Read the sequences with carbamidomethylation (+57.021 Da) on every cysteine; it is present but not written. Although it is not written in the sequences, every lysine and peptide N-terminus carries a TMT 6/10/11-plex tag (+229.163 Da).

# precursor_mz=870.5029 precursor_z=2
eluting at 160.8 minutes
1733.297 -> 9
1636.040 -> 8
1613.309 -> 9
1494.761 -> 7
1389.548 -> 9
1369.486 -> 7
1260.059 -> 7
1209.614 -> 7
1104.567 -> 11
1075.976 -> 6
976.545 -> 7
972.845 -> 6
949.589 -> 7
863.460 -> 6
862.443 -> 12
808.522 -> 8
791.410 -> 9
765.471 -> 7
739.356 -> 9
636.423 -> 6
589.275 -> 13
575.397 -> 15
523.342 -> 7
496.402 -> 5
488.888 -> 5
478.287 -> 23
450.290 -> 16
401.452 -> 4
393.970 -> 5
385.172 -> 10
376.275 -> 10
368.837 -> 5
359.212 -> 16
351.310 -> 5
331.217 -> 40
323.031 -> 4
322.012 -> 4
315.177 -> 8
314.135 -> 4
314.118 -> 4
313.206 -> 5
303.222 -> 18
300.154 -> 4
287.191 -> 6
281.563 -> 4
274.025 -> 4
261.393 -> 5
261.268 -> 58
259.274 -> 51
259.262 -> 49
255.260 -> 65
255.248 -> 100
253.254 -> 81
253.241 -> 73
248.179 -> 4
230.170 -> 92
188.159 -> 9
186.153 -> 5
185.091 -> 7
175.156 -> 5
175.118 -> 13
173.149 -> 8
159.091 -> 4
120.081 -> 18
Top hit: TFPSEAIEIFK (prob. 0.99)
PTMs: only the fixed ones
Matched intensity: 26%
Bonds covered: 8 of 10
Taxon: Mytilus galloprovincialis
Neutral mass: 1738.991 Da
Order not shown by the fragments: P3-E5
Annotated peaks: 376.275 (y(1)) | 523.342 (y(2)) | 636.423 (y(3)) | 765.471 (y(4)) | 949.589 (y(6)) | 331.217 (b(1)) | 478.287 (b(2)) | 791.410 (b(5)) | 862.443 (b(6)) | 1104.567 (b(8)) | 303.222 (a(1)) | 450.290 (a(2)) | 120.081 (immonium F) | 230.170 (tag ion)

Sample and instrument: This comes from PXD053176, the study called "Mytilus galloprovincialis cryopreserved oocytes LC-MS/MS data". Derived from Mytilus galloprovincialis. Experimental condition: material: oocytes; multiplexed conditions: seawater control, DMSO 1.5 M, ethylene glycol 1.5 M, each cryoprotectant with flash freezing or monitored slow freezing; fraction: 6. The sample was digested using trypsin. Instrument for these spectra: LTQ Orbitrap Elite.